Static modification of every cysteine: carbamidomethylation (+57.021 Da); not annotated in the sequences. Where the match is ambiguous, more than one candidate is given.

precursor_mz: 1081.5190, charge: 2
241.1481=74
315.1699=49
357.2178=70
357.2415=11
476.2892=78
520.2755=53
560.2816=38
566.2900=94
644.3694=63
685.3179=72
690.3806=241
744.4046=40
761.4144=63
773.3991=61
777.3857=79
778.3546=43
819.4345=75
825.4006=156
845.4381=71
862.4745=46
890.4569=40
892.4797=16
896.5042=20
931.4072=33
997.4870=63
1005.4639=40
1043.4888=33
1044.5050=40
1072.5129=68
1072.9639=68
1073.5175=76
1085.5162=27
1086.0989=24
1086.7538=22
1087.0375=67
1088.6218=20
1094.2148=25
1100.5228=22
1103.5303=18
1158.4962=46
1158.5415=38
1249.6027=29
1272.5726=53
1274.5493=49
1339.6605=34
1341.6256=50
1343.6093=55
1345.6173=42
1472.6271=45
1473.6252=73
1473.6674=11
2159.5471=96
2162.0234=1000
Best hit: GLSVGLYEANDFASATSSASSK (very likely, 90%)
Molecular formula: C92H144N24O36
Calculated monoisotopic mass: 2161.0175 Da
Mass error: +2.7 ppm
Share of listed intensity explained: 52%
Backbone bonds with an ion: 7 of 21
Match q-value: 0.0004
Ion assignments: parent 2162.0234, b7 690.3806, y9 825.4006, b8 819.4345, y15 iso1 1473.6252, b4 357.2178, parent-H2O^2 1072.5129, y14 1343.6093, y13 1272.5726, y15 1472.6271, b9 890.4569, y21-NH3^2 1044.5050, y12 1158.5415, y11 1043.4888

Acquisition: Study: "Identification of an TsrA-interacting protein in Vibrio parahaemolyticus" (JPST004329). Digestion protease: trypsin.